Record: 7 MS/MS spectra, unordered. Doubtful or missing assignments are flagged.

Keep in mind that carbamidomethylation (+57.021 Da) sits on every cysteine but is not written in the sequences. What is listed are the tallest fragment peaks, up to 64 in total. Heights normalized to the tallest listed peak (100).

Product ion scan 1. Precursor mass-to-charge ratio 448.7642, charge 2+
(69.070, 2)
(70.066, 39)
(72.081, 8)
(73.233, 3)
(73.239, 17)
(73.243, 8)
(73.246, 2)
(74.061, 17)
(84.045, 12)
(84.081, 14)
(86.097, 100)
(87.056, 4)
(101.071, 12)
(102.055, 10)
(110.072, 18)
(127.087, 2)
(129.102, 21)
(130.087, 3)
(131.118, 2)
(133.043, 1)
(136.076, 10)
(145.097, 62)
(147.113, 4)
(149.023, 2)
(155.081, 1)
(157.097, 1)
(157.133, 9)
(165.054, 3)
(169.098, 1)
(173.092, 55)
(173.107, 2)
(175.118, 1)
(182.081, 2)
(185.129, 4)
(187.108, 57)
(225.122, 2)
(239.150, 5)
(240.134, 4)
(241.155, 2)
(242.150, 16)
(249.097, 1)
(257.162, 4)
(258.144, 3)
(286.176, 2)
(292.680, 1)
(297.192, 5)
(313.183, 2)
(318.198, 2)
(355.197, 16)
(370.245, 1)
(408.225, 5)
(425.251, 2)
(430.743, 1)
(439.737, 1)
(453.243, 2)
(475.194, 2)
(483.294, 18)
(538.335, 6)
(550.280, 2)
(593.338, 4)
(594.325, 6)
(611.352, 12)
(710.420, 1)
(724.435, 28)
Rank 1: TAIQKPAPA
Certainty: 99%
Theoretical neutral mass: 895.5127 Da
Backbone bonds with an ion: 6 of 8
Annotated peaks:
(69.070, 2) [?]
(70.066, 39) [imm P]
(72.081, 8) [?]
(73.233, 3) [?]
(73.239, 17) [?]
(73.243, 8) [?]
(73.246, 2) [?]
(74.061, 17) [a1+]
(84.045, 12) [imm Q-NH3]
(84.081, 14) [imm K-NH3]
(86.097, 100) [imm L/I]
(87.056, 4) [?]
(101.071, 12) [imm Q]
(102.055, 10) [?]
(110.072, 18) [?]
(127.087, 2) [?]
(129.102, 21) [?]
(130.087, 3) [?]
(131.118, 2) [?]
(133.043, 1) [?]
(136.076, 10) [?]
(145.097, 62) [a2+]
(147.113, 4) [?]
(149.023, 2) [?]
(155.081, 1) [b2-H2O+]
(157.097, 1) [?]
(157.133, 9) [int(AI-CO)]
(165.054, 3) [?]
(169.098, 1) [y2-H2O+]
(173.092, 55) [b2+]
(173.107, 2) [?]
(175.118, 1) [?]
(182.081, 2) [?]
(185.129, 4) [int(AI)]
(187.108, 57) [y2+]
(225.122, 2) [?]
(239.150, 5) [?]
(240.134, 4) [y3-H2O+]
(241.155, 2) [?]
(242.150, 16) [y5++]
(249.097, 1) [?]
(257.162, 4) [int(QK)]
(258.144, 3) [y3+]
(286.176, 2) [b3+]
(292.680, 1) [?]
(297.192, 5) [int(KPA)]
(313.183, 2) [?]
(318.198, 2) [?]
(355.197, 16) [y4+]
(370.245, 1) [int(IQK)]
(408.225, 5) [?]
(425.251, 2) [int(QKPA)]
(430.743, 1) [?]
(439.737, 1) [?]
(453.243, 2) [?]
(475.194, 2) [?]
(483.294, 18) [y5+]
(538.335, 6) [?]
(550.280, 2) [?]
(593.338, 4) [?]
(594.325, 6) [y6-NH3+]
(611.352, 12) [y6+]
(710.420, 1) [b7+]
(724.435, 28) [y7+]

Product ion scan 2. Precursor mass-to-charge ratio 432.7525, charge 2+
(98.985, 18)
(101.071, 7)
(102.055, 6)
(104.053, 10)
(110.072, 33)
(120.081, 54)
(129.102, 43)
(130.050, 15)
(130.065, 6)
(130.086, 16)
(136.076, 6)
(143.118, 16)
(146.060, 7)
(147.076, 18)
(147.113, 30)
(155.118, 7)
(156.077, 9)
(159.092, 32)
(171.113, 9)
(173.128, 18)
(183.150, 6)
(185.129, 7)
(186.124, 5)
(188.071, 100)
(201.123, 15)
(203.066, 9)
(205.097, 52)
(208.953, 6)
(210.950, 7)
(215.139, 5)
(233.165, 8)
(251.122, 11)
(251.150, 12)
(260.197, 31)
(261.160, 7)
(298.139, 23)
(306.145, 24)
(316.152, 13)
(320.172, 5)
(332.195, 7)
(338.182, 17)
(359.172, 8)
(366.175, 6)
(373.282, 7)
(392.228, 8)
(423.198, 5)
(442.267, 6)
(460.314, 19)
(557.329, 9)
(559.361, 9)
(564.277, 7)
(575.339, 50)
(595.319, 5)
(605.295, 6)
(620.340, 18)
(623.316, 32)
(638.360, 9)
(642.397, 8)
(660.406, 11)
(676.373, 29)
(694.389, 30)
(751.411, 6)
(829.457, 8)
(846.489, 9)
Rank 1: none found

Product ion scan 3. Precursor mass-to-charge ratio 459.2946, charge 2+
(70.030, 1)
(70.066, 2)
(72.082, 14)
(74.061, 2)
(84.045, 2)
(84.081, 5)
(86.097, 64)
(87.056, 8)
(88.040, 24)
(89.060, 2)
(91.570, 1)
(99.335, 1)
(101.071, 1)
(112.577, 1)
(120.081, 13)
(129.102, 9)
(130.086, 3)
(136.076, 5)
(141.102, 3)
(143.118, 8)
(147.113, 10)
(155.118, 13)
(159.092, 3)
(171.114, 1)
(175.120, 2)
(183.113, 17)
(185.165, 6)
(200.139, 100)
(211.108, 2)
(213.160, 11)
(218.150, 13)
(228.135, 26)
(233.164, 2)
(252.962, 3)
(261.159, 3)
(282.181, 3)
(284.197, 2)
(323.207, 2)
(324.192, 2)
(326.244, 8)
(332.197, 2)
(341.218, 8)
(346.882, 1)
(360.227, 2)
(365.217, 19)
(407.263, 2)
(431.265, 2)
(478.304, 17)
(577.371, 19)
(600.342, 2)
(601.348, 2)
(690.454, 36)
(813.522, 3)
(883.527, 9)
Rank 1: NLLVLFAK
Certainty: 99%
Theoretical neutral mass: 916.5746 Da
Backbone bonds with an ion: 6 of 7
Annotated peaks:
(70.030, 1) [?]
(70.066, 2) [?]
(72.082, 14) [imm V]
(74.061, 2) [?]
(84.045, 2) [?]
(84.081, 5) [imm K-NH3]
(86.097, 64) [imm L/I]
(87.056, 8) [a1+]
(88.040, 24) [?]
(89.060, 2) [?]
(91.570, 1) [?]
(99.335, 1) [?]
(101.071, 1) [?]
(112.577, 1) [?]
(120.081, 13) [imm F]
(129.102, 9) [y1-H2O+]
(130.086, 3) [y1-NH3+]
(136.076, 5) [?]
(141.102, 3) [?]
(143.118, 8) [?]
(147.113, 10) [y1+]
(155.118, 13) [?]
(159.092, 3) [?]
(171.114, 1) [?]
(175.120, 2) [?]
(183.113, 17) [?]
(185.165, 6) [int(LV-CO)]
(200.139, 100) [a2+]
(211.108, 2) [b2-NH3+]
(213.160, 11) [int(LV)]
(218.150, 13) [y2+]
(228.135, 26) [b2+]
(233.164, 2) [int(LF-CO)]
(252.962, 3) [?]
(261.159, 3) [int(LF)]
(282.181, 3) [?]
(284.197, 2) [?]
(323.207, 2) [b3-H2O+]
(324.192, 2) [b3-NH3+]
(326.244, 8) [int(LLV)]
(332.197, 2) [int(LFA)]
(341.218, 8) [b3+]
(346.882, 1) [?]
(360.227, 2) [int(VLF)]
(365.217, 19) [y3+]
(407.263, 2) [?]
(431.265, 2) [int(VLFA)]
(478.304, 17) [y4+]
(577.371, 19) [y5+]
(600.342, 2) [?]
(601.348, 2) [?]
(690.454, 36) [y6+]
(813.522, 3) [?]
(883.527, 9) [?]

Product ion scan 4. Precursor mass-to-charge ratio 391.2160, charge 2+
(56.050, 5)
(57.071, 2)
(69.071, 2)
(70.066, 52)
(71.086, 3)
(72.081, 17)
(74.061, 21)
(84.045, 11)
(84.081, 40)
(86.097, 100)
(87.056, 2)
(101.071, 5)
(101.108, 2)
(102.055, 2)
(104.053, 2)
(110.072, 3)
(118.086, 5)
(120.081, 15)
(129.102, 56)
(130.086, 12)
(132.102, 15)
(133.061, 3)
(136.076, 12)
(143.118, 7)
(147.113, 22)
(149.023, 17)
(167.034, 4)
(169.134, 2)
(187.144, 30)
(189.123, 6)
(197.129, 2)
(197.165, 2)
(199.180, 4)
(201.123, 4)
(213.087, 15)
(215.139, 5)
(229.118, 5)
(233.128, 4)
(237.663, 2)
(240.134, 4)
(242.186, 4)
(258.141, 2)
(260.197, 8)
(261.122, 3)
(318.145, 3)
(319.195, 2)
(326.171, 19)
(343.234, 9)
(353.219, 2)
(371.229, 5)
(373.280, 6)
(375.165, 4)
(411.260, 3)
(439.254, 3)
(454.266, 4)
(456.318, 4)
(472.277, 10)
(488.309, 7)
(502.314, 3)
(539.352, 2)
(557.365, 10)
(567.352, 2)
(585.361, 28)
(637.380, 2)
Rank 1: no confident match

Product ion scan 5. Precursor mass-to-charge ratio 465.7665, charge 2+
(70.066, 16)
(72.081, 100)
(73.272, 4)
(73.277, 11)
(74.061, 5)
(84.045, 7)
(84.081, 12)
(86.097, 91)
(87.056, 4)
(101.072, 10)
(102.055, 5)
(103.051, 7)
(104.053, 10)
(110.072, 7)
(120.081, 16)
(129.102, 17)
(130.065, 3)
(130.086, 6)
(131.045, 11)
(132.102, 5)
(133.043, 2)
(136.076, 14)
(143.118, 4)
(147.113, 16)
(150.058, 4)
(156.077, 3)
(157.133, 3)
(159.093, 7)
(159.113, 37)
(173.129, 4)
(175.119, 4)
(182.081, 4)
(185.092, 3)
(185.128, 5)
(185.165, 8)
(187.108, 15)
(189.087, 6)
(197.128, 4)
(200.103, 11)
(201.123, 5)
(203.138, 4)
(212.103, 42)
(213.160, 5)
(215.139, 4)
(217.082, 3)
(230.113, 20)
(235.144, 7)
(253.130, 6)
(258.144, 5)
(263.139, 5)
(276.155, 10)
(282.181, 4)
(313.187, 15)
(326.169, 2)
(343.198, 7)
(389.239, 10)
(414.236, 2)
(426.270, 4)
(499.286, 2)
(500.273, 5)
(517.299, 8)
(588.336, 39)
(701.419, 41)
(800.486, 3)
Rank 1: (+43.01)-SVLAQIEK
Certainty: 90%
Theoretical neutral mass: 929.5182 Da
Backbone bonds with an ion: 7 of 7
Annotated peaks:
(70.066, 16) [?]
(72.081, 100) [imm V]
(73.272, 4) [?]
(73.277, 11) [?]
(74.061, 5) [?]
(84.045, 7) [imm E-H2O]
(84.081, 12) [imm K-NH3]
(86.097, 91) [imm L/I]
(87.056, 4) [?]
(101.072, 10) [imm Q]
(102.055, 5) [imm E]
(103.051, 7) [a1+]
(104.053, 10) [?]
(110.072, 7) [?]
(120.081, 16) [?]
(129.102, 17) [y1-H2O+]
(130.065, 3) [?]
(130.086, 6) [y1-NH3+]
(131.045, 11) [b1+]
(132.102, 5) [?]
(133.043, 2) [?]
(136.076, 14) [?]
(143.118, 4) [?]
(147.113, 16) [y1+]
(150.058, 4) [?]
(156.077, 3) [?]
(157.133, 3) [int(LA-CO)]
(159.093, 7) [?]
(159.113, 37) [?]
(173.129, 4) [?]
(175.119, 4) [?]
(182.081, 4) [?]
(185.092, 3) [?]
(185.128, 5) [int(LA)]
(185.165, 8) [int(VL-CO)]
(187.108, 15) [?]
(189.087, 6) [?]
(197.128, 4) [?]
(200.103, 11) [int(AQ)]
(201.123, 5) [?]
(203.138, 4) [?]
(212.103, 42) [b2-H2O+]
(213.160, 5) [int(VL)]
(215.139, 4) [?]
(217.082, 3) [?]
(230.113, 20) [b2+]
(235.144, 7) [?]
(253.130, 6) [?]
(258.144, 5) [y2-H2O+]
(263.139, 5) [?]
(276.155, 10) [y2+]
(282.181, 4) [?]
(313.187, 15) [int(LAQ)]
(326.169, 2) [?]
(343.198, 7) [b3+]
(389.239, 10) [y3+]
(414.236, 2) [b4+]
(426.270, 4) [int(LAQI)]
(499.286, 2) [y4-H2O+]
(500.273, 5) [y4-NH3+]
(517.299, 8) [y4+]
(588.336, 39) [y5+]
(701.419, 41) [y6+]
(800.486, 3) [y7+]

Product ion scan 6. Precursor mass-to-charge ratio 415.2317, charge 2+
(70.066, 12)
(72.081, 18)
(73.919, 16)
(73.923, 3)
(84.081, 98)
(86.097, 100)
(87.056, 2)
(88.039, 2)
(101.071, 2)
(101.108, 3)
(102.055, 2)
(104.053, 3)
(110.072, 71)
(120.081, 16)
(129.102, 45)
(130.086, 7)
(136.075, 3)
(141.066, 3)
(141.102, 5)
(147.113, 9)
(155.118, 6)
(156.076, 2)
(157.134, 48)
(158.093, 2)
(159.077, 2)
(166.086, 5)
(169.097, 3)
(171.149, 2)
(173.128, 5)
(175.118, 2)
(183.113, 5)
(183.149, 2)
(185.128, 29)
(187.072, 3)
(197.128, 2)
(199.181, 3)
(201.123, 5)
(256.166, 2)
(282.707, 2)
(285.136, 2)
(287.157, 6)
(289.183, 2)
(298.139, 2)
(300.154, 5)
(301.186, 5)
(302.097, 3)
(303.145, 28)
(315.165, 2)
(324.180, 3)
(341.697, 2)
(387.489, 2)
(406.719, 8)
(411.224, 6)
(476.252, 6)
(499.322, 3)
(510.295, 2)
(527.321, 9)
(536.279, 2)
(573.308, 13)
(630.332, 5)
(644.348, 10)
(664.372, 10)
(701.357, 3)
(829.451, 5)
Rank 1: KADIVHF
Certainty: 65%
Annotated peaks:
(70.066, 12) [?]
(72.081, 18) [imm V]
(73.919, 16) [?]
(73.923, 3) [?]
(84.081, 98) [imm K-NH3]
(86.097, 100) [imm L/I]
(87.056, 2) [?]
(88.039, 2) [imm D]
(101.071, 2) [?]
(101.108, 3) [a1+]
(102.055, 2) [?]
(104.053, 3) [?]
(110.072, 71) [imm H]
(120.081, 16) [imm F]
(129.102, 45) [?]
(130.086, 7) [?]
(136.075, 3) [?]
(141.066, 3) [?]
(141.102, 5) [?]
(147.113, 9) [?]
(155.118, 6) [?]
(156.076, 2) [?]
(157.134, 48) [?]
(158.093, 2) [?]
(159.077, 2) [int(AD-CO)]
(166.086, 5) [y1+]
(169.097, 3) [?]
(171.149, 2) [?]
(173.128, 5) [?]
(175.118, 2) [?]
(183.113, 5) [b2-NH3+]
(183.149, 2) [?]
(185.128, 29) [?]
(187.072, 3) [int(AD)]
(197.128, 2) [?]
(199.181, 3) [?]
(201.123, 5) [?]
(256.166, 2) [?]
(282.707, 2) [?]
(285.136, 2) [y2-H2O+]
(287.157, 6) [?]
(289.183, 2) [?]
(298.139, 2) [b3-NH3+]
(300.154, 5) [int(ADI)]
(301.186, 5) [?]
(302.097, 3) [?]
(303.145, 28) [y2+]
(315.165, 2) [b3+]
(324.180, 3) [b6-NH3++]
(341.697, 2) [?]
(387.489, 2) [?]
(406.719, 8) [parent-NH3++]
(411.224, 6) [b4-NH3+]
(476.252, 6) [?]
(499.322, 3) [a5+]
(510.295, 2) [b5-NH3+]
(527.321, 9) [b5+]
(536.279, 2) [?]
(573.308, 13) [?]
(630.332, 5) [y5+]
(644.348, 10) [?]
(664.372, 10) [b6+]
(701.357, 3) [y6+]
(829.451, 5) [parent+]

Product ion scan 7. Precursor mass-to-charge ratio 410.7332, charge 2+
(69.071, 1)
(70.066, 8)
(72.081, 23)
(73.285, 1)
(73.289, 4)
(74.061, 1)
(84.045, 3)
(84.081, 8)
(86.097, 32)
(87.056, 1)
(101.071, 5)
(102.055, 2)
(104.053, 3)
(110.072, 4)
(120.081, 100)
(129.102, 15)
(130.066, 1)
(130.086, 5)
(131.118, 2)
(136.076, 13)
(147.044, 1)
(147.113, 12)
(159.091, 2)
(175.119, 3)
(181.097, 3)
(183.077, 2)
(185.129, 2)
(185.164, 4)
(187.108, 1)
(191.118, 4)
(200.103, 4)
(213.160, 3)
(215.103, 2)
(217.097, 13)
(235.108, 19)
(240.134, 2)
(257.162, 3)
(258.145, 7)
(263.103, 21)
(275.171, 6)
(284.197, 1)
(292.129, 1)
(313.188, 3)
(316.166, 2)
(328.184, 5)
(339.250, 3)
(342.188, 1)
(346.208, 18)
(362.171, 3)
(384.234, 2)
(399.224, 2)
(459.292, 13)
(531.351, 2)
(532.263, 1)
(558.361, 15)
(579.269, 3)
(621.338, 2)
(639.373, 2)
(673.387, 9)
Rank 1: FDVIAQK
Certainty: 99%
Theoretical neutral mass: 819.4491 Da
Backbone bonds with an ion: 6 of 6
Annotated peaks:
(69.071, 1) [?]
(70.066, 8) [?]
(72.081, 23) [imm V]
(73.285, 1) [?]
(73.289, 4) [?]
(74.061, 1) [?]
(84.045, 3) [imm Q-NH3]
(84.081, 8) [imm K-NH3]
(86.097, 32) [imm L/I]
(87.056, 1) [?]
(101.071, 5) [imm Q]
(102.055, 2) [?]
(104.053, 3) [?]
(110.072, 4) [?]
(120.081, 100) [imm F]
(129.102, 15) [y1-H2O+]
(130.066, 1) [?]
(130.086, 5) [y1-NH3+]
(131.118, 2) [?]
(136.076, 13) [?]
(147.044, 1) [?]
(147.113, 12) [y1+]
(159.091, 2) [?]
(175.119, 3) [?]
(181.097, 3) [?]
(183.077, 2) [?]
(185.129, 2) [int(IA)]
(185.164, 4) [int(VI-CO)]
(187.108, 1) [int(DV-CO)]
(191.118, 4) [?]
(200.103, 4) [int(AQ)]
(213.160, 3) [int(VI)]
(215.103, 2) [int(DV)]
(217.097, 13) [?]
(235.108, 19) [a2+]
(240.134, 2) [?]
(257.162, 3) [y2-H2O+]
(258.145, 7) [y2-NH3+]
(263.103, 21) [b2+]
(275.171, 6) [y2+]
(284.197, 1) [int(VIA)]
(292.129, 1) [?]
(313.188, 3) [int(IAQ)]
(316.166, 2) [?]
(328.184, 5) [int(DVI)]
(339.250, 3) [?]
(342.188, 1) [?]
(346.208, 18) [y3+]
(362.171, 3) [b3+]
(384.234, 2) [?]
(399.224, 2) [int(DVIA)]
(459.292, 13) [y4+]
(531.351, 2) [?]
(532.263, 1) [?]
(558.361, 15) [y5+]
(579.269, 3) [?]
(621.338, 2) [?]
(639.373, 2) [?]
(673.387, 9) [y6+]

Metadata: Sample source (organism): Nematostella vectensis. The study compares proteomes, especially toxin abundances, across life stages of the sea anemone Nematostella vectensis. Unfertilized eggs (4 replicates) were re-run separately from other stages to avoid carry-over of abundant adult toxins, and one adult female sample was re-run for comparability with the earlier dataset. The digest was prepared with trypsin. The experiment used Q Exactive as its mass spectrometer. Note that fragments of known charge are reported as if singly charged.